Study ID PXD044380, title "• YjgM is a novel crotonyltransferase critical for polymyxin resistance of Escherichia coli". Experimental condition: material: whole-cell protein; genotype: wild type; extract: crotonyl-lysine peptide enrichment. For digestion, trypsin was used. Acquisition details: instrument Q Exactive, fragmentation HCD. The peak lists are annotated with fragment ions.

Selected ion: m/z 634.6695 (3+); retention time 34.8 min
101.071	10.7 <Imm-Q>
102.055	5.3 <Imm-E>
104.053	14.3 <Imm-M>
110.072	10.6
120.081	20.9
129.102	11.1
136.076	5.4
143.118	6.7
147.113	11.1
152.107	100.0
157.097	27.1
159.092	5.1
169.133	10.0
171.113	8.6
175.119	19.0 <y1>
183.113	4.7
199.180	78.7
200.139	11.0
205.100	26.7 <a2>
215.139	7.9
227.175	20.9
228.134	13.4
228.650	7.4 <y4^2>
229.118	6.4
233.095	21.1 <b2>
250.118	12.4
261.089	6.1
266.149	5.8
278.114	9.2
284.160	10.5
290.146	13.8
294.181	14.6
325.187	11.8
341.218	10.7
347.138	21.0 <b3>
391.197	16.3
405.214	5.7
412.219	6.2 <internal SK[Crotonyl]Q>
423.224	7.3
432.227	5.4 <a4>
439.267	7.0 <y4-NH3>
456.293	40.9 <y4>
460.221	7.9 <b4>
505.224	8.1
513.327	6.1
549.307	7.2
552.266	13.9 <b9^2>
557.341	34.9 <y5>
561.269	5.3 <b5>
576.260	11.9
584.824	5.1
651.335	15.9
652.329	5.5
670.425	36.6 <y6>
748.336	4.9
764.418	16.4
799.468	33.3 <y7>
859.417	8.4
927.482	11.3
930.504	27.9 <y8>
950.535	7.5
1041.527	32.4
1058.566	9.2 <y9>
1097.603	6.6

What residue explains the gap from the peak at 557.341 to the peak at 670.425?
Taking the difference yields 113.084, in agreement with leucine or isoleucine (L/I), residue mass 113.084.

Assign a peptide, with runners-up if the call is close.
TMNITSK[Crotonyl]QMEITPAIR (strong, 90%)

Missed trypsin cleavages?
The peptide contains none.

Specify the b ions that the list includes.
b2, b3, b4, b5 and b9.

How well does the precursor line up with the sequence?
The m/z should be 634.6656 in theory, so the error is +6.1 ppm.